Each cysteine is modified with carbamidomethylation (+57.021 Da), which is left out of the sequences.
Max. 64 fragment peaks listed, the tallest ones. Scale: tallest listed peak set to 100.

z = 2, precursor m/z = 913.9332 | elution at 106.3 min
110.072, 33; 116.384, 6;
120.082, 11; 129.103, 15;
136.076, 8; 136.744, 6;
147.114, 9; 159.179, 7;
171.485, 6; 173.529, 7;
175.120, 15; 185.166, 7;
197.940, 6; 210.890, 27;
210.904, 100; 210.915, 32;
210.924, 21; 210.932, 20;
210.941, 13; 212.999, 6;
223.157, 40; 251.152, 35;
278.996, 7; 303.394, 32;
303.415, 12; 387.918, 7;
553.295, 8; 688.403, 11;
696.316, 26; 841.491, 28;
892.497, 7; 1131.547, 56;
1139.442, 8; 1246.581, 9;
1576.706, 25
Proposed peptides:
* HIGCLDPACDLSDVVR	fairly confident, 90%
Mods: only the fixed ones | Formula: C75H123N23O26S2 | Monoisotopic mass: 1825.8451 Da | Precursor mass error: +3.7 ppm | Explained intensity: 38% | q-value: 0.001 | Protein match: [Pyruvate dehydrogenase (acetyl-transferring)] kinase, mitochondrial (Pdk, P91622) | Measured neutral mass: 1825.852 Da | Residues whose order the peaks leave open: H1-I2, G3-L5, P7-D10, L11-V15
Fragment matches: H immonium (110.07) | y1 (175.12) | a2 (223.16) | b2 (251.15) | y6 (688.40) | b6 (696.32) | y10 (1131.55) | y11 (1246.58) | y14 (1576.71)

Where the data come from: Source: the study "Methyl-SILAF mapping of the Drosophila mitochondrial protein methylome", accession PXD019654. Origin (species): Drosophila melanogaster. The protein sample was treated with trypsin for digestion. The fragmentation method was HCD.